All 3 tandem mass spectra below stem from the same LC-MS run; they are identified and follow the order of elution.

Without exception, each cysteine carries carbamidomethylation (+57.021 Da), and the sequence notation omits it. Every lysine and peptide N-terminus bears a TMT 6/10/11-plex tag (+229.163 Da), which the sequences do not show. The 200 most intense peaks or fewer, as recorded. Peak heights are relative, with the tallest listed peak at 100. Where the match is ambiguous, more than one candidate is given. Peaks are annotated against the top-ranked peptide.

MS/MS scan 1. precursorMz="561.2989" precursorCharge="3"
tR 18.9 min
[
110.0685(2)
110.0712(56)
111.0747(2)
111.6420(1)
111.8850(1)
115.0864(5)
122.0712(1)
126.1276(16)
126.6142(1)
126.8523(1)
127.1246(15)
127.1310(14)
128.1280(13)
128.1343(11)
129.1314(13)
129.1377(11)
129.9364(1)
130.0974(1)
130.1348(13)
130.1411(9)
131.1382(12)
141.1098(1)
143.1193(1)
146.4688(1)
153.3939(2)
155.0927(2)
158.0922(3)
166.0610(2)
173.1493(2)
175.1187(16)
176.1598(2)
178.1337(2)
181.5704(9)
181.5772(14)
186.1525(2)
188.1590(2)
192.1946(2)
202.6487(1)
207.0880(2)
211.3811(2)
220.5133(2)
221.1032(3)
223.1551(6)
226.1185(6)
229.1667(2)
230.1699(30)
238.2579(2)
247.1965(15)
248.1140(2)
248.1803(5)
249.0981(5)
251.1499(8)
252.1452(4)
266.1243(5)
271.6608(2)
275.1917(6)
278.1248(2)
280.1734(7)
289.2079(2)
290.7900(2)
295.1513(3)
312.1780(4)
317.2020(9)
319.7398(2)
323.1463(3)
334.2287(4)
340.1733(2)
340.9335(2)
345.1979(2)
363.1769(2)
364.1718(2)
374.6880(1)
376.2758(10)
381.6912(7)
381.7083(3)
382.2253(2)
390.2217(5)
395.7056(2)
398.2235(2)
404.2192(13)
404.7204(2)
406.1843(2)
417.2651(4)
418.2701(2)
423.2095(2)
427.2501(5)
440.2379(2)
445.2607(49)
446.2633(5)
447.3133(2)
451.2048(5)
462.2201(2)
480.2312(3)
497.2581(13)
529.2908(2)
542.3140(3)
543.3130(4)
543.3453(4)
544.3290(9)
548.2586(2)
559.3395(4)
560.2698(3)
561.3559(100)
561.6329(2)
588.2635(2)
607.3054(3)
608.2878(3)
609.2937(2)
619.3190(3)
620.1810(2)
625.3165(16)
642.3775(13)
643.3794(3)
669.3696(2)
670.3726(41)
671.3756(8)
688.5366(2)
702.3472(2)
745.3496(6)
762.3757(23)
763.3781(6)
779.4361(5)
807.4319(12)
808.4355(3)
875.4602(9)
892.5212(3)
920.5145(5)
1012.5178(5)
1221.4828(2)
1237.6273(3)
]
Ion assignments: 110.0712 -> imm(H) | 111.0747 -> imm(H) isotope | 126.1276 -> tag reporter | 127.1246 -> tag reporter | 127.1310 -> tag reporter | 128.1280 -> tag reporter | 128.1343 -> tag reporter | 129.1314 -> tag reporter | 129.1377 -> tag reporter | 130.1348 -> tag reporter | 130.1411 -> tag reporter | 131.1382 -> tag reporter | 158.0922 -> y1-NH3+ | 175.1187 -> y1+ | 223.1551 -> int. HL-CO | 226.1185 -> int. QP | 230.1699 -> tag ion | 251.1499 -> int. HL | 266.1243 -> int. QH | 289.2079 -> a1+ | 295.1513 -> y2-NH3+ | 312.1780 -> y2+ | 317.2020 -> b1+ | 323.1463 -> int. HQG | 363.1769 -> int. PQH | 381.6912 -> y6++ | 395.7056 -> b5-NH3++ | 404.2192 -> b5++ | 404.7204 -> b5++ isotope | 417.2651 -> a2+ | 418.2701 -> a2+ isotope | 423.2095 -> y3-NH3+ | 427.2501 -> b2-H2O+ | 440.2379 -> y3+ | 445.2607 -> b2+ | 446.2633 -> b2+ isotope | 451.2048 -> int. HQGQ | 480.2312 -> y4-NH3+ | 497.2581 -> y4+ | 529.2908 -> b7++ | 542.3140 -> b3+ | 608.2878 -> y5-NH3+ | 609.2937 -> y5-NH3+ isotope | 619.3190 -> y10++ | 625.3165 -> y5+ | 642.3775 -> a4+ | 643.3794 -> a4+ isotope | 670.3726 -> b4+ | 671.3756 -> b4+ isotope | 745.3496 -> y6-NH3+ | 762.3757 -> y6+ | 763.3781 -> y6+ isotope | 779.4361 -> a5+ | 807.4319 -> b5+ | 808.4355 -> b5+ isotope | 875.4602 -> y7+ | 892.5212 -> a6+ | 920.5145 -> b6+ | 1012.5178 -> y8+ | 1237.6273 -> y10+
Candidates, best first:
1. SQPQHLHQGQHR (prob. 0.99)

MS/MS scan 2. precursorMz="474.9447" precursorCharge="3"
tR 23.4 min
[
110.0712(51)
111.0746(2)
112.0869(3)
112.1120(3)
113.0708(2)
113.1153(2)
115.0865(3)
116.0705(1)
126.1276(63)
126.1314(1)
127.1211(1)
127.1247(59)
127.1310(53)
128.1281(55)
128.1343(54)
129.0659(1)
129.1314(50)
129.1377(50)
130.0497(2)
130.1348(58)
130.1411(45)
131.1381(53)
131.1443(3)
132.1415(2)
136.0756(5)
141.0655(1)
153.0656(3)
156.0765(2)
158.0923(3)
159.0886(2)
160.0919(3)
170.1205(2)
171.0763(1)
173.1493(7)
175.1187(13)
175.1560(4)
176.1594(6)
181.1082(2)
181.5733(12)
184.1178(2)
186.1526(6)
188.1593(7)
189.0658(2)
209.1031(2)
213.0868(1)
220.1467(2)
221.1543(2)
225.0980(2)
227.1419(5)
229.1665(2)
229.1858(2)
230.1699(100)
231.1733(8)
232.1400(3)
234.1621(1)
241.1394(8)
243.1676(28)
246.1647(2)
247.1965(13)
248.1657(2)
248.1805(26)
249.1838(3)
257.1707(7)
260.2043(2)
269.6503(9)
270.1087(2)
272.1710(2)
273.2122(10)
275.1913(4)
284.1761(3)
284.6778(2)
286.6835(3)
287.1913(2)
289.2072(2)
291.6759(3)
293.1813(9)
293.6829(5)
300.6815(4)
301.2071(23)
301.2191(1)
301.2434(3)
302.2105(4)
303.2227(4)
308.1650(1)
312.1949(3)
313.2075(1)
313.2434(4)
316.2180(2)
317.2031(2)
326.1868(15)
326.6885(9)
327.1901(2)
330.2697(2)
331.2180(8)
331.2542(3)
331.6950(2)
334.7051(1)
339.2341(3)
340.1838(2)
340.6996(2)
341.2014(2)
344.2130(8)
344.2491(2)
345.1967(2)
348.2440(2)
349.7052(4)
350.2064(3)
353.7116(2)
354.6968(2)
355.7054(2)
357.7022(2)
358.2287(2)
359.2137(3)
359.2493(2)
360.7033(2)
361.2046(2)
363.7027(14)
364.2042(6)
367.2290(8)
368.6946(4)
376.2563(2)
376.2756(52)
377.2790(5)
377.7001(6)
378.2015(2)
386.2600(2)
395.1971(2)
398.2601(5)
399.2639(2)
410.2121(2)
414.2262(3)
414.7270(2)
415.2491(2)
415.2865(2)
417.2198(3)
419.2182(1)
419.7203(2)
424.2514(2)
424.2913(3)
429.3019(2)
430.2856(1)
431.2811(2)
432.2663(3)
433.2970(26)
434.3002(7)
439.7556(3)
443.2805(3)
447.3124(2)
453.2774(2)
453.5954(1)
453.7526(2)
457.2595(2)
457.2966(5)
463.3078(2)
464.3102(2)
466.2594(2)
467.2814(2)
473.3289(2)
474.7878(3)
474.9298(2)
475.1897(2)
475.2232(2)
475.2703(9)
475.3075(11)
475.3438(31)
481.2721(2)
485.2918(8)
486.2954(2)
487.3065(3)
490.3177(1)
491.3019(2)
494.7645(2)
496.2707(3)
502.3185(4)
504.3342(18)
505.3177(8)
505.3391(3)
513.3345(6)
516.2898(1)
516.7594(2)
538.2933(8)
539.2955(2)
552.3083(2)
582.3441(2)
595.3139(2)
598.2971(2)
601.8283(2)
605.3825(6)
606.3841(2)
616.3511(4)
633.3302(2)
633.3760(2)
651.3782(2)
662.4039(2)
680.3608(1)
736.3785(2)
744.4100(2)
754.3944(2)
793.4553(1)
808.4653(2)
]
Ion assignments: 110.0712 -> imm(H) | 111.0746 -> imm(H) isotope | 126.1276 -> tag reporter | 126.1314 -> tag reporter | 127.1211 -> tag reporter | 127.1247 -> tag reporter | 127.1310 -> tag reporter | 128.1281 -> tag reporter | 128.1343 -> tag reporter | 129.1314 -> tag reporter | 129.1377 -> tag reporter | 130.1348 -> tag reporter | 130.1411 -> tag reporter | 131.1381 -> tag reporter | 131.1443 -> tag reporter | 132.1415 -> tag reporter isotope | 230.1699 -> tag ion | 231.1733 -> tag ion isotope | 241.1394 -> b2++ | 257.1707 -> y2++ | 269.6503 -> b3++ | 284.1761 -> y3-NH3++ | 284.6778 -> y3-NH3++ isotope | 316.2180 -> a1+ | 344.2130 -> b1+ | 359.2493 -> y1-NH3+ | 360.7033 -> b5-H2O++ | 376.2756 -> y1+ | 377.2790 -> y1+ isotope | 453.2774 -> a2+ | 481.2721 -> b2+ | 513.3345 -> y2+ | 538.2933 -> b3+ | 539.2955 -> b3+ isotope | 651.3782 -> b4+
Candidates, best first:
1. NHGISTAHK (prob. 0.90)

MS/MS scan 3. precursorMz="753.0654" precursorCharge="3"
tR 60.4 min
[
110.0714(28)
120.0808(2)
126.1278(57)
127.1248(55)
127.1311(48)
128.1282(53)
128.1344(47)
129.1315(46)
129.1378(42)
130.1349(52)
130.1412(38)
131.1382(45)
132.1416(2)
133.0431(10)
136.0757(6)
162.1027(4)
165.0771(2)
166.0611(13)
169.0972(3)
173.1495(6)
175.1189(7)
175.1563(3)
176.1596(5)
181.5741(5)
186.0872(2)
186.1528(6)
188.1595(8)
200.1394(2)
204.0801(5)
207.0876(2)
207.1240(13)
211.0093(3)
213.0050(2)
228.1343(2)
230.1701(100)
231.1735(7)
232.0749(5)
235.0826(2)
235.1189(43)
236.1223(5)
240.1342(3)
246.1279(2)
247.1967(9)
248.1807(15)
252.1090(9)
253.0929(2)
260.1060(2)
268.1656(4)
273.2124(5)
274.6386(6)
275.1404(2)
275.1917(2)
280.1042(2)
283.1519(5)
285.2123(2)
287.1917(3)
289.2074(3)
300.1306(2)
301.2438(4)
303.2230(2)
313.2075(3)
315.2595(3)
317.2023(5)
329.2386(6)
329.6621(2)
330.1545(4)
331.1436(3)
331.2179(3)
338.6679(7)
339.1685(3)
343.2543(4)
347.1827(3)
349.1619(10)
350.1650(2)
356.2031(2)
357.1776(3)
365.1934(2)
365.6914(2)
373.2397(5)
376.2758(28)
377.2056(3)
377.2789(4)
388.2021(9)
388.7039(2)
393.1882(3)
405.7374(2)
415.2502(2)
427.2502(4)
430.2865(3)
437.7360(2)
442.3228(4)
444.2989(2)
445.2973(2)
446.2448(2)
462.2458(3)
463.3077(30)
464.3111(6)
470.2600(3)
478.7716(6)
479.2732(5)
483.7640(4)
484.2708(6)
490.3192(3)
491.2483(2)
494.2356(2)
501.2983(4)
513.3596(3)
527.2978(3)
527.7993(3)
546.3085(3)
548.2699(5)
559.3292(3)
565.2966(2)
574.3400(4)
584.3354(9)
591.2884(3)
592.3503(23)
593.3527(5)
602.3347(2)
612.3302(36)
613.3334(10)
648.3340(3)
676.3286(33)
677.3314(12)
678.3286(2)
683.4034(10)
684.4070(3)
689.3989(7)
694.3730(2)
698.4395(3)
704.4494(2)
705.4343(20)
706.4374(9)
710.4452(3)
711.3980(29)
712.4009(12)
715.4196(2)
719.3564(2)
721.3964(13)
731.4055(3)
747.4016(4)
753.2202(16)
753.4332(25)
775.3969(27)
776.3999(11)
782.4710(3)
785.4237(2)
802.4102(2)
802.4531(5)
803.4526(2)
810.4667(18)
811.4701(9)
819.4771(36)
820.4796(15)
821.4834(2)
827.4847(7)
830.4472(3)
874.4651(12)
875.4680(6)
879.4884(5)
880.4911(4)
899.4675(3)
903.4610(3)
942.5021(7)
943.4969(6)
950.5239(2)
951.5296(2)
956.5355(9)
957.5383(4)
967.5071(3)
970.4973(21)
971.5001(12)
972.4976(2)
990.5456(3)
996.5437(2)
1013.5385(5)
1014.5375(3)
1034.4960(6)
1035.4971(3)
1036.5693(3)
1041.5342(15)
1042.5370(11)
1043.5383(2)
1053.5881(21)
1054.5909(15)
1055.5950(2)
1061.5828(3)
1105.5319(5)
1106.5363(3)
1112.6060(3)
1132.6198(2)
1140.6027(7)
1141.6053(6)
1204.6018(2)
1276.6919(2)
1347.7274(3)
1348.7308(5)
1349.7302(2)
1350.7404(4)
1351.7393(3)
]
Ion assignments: 110.0714 -> imm(H) | 126.1278 -> tag reporter | 127.1248 -> tag reporter | 127.1311 -> tag reporter | 128.1282 -> tag reporter | 128.1344 -> tag reporter | 129.1315 -> tag reporter | 129.1378 -> tag reporter | 130.1349 -> tag reporter | 130.1412 -> tag reporter | 131.1382 -> tag reporter | 132.1416 -> tag reporter isotope | 133.0431 -> imm(C(cam)) | 230.1701 -> tag ion | 231.1735 -> tag ion isotope | 268.1656 -> int. AVP | 300.1306 -> int. NGQ | 331.1436 -> int. VCA | 339.1685 -> int. NLE-H2O | 349.1619 -> int. PHN | 350.1650 -> int. PHN isotope | 357.1776 -> int. NLE | 365.1934 -> int. HNL | 376.2758 -> y1+ | 377.2056 -> b1+ | 377.2789 -> y1+ isotope | 427.2502 -> b2-CH4SO+ | 445.2973 -> y2-H2O+ | 462.2458 -> int. PHNL | 463.3077 -> y2+ | 464.3111 -> y2+ isotope | 470.2600 -> y6-NH3++ | 478.7716 -> y6++ | 479.2732 -> y6++ isotope | 484.2708 -> b3-CH4SO+ | 491.2483 -> b2+ | 494.2356 -> int. HNLE | 527.2978 -> y7++ | 527.7993 -> y7++ isotope | 548.2699 -> b3+ | 574.3400 -> y3-H2O+ | 591.2884 -> int. PHNLE | 592.3503 -> y3+ | 593.3527 -> y3+ isotope | 612.3302 -> b4-CH4SO+ | 613.3334 -> b4-CH4SO+ isotope | 648.3340 -> a4+ | 676.3286 -> b4+ | 677.3314 -> b4+ isotope | 678.3286 -> b4+ 2nd isotope | 705.4343 -> y4+ | 706.4374 -> y4+ isotope | 711.3980 -> b5-CH4SO+ | 712.4009 -> b5-CH4SO+ isotope | 747.4016 -> a5+ | 775.3969 -> b5+ | 776.3999 -> b5+ isotope | 802.4531 -> y5-NH3+ | 803.4526 -> y5-NH3+ isotope | 810.4667 -> b6-CH4SO+ | 811.4701 -> b6-CH4SO+ isotope | 819.4771 -> y5+ | 820.4796 -> y5+ isotope | 821.4834 -> y5+ 2nd isotope | 874.4651 -> b6+ | 875.4680 -> b6+ isotope | 956.5355 -> y6+ | 957.5383 -> y6+ isotope | 970.4973 -> b7-CH4SO+ | 971.5001 -> b7-CH4SO+ isotope | 972.4976 -> b7-CH4SO+ 2nd isotope | 1034.4960 -> b7+ | 1035.4971 -> b7+ isotope | 1036.5693 -> y7-NH3+ | 1041.5342 -> b8-CH4SO+ | 1042.5370 -> b8-CH4SO+ isotope | 1043.5383 -> b8-CH4SO+ 2nd isotope | 1053.5881 -> y7+ | 1054.5909 -> y7+ isotope | 1055.5950 -> y7+ 2nd isotope | 1105.5319 -> b8+ | 1106.5363 -> b8+ isotope | 1140.6027 -> b9-CH4SO+ | 1141.6053 -> b9-CH4SO+ isotope | 1204.6018 -> b9+
Candidates, best first:
1. M(+15.99)NGQVVCAVPHNLESK (prob. 0.99)

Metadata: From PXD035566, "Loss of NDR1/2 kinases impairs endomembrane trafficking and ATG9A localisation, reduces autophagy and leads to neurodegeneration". Species sampled: Mus musculus. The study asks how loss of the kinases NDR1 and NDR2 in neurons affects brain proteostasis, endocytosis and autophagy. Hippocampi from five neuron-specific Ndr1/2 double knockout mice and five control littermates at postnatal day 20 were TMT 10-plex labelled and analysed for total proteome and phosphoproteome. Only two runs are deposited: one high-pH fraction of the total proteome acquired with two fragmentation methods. Peptides were produced with trypsin as the protease. The peptide ions were fragmented by HCD; the mass spectrometer was Orbitrap Eclipse.